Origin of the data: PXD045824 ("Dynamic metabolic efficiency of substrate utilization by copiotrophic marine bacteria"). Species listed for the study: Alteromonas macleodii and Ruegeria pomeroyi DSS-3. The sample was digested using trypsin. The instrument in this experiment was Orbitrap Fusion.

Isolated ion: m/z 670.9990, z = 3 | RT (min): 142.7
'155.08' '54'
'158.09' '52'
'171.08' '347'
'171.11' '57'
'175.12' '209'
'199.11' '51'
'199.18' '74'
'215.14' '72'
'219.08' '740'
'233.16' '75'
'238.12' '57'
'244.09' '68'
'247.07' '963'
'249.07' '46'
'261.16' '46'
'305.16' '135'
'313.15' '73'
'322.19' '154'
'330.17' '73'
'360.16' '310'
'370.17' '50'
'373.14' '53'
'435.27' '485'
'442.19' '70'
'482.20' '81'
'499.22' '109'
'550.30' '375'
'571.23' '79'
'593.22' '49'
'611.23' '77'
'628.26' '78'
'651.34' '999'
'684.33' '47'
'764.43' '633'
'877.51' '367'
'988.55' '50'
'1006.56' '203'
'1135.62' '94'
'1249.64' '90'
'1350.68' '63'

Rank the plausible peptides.
DMLFGPTNEELITDIFR
Conf.: 99%

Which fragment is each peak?
y1: 175.12
y2: 322.19
y3: 435.27
y4: 550.30
y5: 651.34
y6: 764.43
y7: 877.51
y8: 1006.56
y10: 1249.64
y11: 1350.68
b2: 247.07
b3: 360.16
y1-NH3: 158.09
y2-NH3: 305.16
y8-H2O: 988.55
a2: 219.08
internal GP: 155.08
internal PT-CO: 171.11
internal PT: 199.11
internal IT: 215.14
internal LF-CO: 233.16
internal NE: 244.09
internal LF: 261.16
internal PTN: 313.15
internal ITD: 330.17
internal GPTN: 370.17
internal NEE: 373.14
internal PTNE: 442.19
internal PTNEE: 571.23

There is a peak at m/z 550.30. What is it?
The peak at m/z 550.30 belongs to y4, i.e. the last 4 residues (DIFR), charge 1+.

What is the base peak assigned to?
The ion observed at m/z 651.34 is y5. It represents the last 5 residues (TDIFR), charge 1+.